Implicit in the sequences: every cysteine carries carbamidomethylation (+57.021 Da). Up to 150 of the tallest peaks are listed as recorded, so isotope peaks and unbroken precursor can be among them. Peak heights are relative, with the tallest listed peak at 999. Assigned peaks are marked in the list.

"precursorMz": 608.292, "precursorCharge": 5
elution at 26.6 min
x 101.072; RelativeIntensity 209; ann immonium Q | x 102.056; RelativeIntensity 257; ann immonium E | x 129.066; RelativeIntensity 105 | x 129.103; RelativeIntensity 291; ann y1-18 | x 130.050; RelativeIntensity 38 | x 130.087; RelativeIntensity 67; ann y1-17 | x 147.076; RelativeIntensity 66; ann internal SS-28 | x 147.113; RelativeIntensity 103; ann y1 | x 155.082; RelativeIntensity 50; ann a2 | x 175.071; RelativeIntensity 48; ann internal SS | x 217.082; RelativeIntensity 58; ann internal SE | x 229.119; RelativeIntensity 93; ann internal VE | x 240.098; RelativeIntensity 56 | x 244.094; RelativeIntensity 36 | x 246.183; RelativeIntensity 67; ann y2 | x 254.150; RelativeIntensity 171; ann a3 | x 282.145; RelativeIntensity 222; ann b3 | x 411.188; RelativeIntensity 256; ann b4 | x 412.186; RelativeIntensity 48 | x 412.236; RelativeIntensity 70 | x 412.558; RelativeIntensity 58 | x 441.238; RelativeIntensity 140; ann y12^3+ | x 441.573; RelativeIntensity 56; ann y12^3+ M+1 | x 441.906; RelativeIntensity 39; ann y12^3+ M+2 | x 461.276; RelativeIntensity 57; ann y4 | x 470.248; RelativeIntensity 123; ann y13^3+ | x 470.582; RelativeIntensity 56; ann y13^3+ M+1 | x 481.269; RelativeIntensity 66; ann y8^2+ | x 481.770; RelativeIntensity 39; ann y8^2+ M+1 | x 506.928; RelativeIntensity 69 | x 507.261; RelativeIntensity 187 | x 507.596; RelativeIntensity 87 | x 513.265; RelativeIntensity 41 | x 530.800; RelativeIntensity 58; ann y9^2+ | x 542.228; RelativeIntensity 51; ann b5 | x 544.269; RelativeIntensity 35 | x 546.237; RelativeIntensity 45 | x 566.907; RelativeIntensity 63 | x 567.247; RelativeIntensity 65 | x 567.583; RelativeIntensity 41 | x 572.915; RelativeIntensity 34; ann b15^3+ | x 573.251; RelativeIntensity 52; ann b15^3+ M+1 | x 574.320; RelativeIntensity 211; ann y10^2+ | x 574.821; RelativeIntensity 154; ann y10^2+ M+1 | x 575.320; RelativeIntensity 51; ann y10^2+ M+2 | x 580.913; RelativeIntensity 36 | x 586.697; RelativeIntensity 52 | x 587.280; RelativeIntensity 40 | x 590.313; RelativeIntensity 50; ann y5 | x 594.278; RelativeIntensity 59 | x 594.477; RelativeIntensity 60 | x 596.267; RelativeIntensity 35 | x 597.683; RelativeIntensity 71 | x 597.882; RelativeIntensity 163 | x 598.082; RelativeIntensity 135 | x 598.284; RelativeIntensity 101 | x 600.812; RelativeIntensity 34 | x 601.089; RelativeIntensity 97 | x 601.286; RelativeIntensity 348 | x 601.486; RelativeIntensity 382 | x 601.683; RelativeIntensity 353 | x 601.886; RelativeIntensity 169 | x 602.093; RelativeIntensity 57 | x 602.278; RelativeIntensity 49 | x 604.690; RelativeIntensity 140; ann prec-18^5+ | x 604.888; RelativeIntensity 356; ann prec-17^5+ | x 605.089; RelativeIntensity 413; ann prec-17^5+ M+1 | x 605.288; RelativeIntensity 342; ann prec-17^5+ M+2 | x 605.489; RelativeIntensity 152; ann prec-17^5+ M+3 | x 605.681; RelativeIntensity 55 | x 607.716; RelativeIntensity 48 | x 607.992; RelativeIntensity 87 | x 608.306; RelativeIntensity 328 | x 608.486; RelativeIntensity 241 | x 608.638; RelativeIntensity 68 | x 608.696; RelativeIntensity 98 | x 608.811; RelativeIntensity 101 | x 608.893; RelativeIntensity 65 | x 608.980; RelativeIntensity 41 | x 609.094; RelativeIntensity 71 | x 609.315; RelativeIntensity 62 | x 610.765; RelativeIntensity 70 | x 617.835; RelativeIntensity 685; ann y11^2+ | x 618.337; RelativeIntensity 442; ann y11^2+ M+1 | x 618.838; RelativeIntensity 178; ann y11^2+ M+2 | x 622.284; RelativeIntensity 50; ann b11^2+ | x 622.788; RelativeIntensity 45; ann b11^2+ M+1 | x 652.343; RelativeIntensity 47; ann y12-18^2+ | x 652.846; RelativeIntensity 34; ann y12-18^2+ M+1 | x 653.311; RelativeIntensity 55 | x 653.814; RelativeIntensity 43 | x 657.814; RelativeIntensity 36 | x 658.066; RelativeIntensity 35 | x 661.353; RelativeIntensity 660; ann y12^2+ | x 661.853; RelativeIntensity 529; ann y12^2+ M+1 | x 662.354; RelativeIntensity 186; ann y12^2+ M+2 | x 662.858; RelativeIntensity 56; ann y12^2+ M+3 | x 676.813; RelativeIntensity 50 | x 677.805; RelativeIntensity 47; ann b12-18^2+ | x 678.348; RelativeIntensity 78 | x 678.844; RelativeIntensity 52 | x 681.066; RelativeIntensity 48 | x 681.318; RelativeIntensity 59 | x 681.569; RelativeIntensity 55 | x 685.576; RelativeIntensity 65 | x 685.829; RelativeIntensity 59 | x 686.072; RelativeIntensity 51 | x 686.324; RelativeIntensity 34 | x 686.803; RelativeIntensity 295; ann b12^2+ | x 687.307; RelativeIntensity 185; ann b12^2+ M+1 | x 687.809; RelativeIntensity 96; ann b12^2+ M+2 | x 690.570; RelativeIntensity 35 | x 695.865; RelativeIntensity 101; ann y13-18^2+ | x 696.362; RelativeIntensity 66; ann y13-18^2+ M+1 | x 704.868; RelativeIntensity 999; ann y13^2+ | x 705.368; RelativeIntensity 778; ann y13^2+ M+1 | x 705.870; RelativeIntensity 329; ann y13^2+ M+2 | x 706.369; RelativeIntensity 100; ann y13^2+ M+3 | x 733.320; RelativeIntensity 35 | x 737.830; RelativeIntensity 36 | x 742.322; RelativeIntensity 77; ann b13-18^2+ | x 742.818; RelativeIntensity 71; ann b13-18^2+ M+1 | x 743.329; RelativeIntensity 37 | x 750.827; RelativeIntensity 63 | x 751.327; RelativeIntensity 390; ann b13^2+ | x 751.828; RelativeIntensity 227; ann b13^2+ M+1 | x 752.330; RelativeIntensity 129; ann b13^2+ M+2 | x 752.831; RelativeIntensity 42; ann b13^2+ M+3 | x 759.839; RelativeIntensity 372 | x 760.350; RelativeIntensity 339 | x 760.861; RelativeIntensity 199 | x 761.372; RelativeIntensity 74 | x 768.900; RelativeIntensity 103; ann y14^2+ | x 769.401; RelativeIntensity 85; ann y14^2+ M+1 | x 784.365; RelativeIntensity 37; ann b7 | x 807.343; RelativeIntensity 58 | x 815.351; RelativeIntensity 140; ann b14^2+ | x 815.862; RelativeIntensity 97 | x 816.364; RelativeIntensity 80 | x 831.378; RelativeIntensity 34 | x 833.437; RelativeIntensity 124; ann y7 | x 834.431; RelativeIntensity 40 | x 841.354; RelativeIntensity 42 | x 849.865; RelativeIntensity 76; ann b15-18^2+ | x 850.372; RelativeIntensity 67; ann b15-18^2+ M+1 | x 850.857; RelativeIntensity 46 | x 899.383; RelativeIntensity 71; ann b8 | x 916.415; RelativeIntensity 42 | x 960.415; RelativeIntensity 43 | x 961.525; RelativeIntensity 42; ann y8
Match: [Gln->pyro-Glu]-QAVEMKNDKSEEEQSSSSVKKDETNVK
Assignment confidence: 0.99
Protein match: Heterogeneous nuclear ribonucleoproteins C1/C2 (HNRNPC, P07910)
Residues: 224-250
Species: Homo sapiens
Neutral mass: 3036.424 Da
Order not shown by the fragments: Q1-V3, K6-N7, K9-E11, K21-D22, T24-N25

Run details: Species sampled: Homo sapiens. Recorded for this sample: strain: HEK293T; medium: DMEM with 10% fetal calf serum and 2 mM glutamine; method: Q Exactive, HCD, label-free. Digest: trypsin. Fragmentation = HCD.